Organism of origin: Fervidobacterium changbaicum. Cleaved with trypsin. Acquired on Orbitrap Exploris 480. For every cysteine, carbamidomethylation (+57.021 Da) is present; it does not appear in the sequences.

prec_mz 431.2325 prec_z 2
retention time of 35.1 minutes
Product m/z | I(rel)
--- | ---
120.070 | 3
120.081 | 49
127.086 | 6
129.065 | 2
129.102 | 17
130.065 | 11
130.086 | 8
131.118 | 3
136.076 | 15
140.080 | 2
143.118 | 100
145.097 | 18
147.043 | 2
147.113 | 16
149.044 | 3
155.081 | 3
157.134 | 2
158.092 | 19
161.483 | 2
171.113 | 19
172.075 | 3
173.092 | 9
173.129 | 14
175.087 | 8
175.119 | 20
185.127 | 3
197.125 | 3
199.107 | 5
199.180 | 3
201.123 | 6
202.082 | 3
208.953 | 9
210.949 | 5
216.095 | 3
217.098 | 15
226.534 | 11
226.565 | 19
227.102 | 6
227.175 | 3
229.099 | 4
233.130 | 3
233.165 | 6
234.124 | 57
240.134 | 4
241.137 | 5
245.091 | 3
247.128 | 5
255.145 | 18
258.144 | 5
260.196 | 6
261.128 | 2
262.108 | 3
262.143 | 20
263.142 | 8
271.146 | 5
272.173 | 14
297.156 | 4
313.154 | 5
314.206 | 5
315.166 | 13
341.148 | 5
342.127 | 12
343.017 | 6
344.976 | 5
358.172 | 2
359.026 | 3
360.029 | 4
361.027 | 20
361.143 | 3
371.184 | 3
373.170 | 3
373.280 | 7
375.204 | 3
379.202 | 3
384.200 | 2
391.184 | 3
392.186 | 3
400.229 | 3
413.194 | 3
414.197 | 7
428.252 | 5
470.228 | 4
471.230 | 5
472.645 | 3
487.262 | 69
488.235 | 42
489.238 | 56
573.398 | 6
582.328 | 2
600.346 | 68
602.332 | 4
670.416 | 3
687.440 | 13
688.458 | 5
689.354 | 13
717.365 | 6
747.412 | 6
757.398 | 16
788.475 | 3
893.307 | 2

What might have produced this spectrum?
NFLSQPR
Conf.: 99%
Alternatives: none in contention

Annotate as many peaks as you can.
487.26: y4 | 600.35: y5 | 234.12: a2 | 120.08: immonium F | 175.12: y1 | 158.09: y1-17 | 255.15: y2-17 | 272.17: y2 | 747.41: y6 | 470.23: y4-17 | 400.23: y3 | 375.20: b3 | 245.09: b2-17 | 358.17: b3-17 | 582.33: y5-18

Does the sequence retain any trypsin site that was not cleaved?
None present.

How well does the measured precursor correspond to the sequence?
With a calculated m/z of 431.2325, the error comes to 0.0 ppm.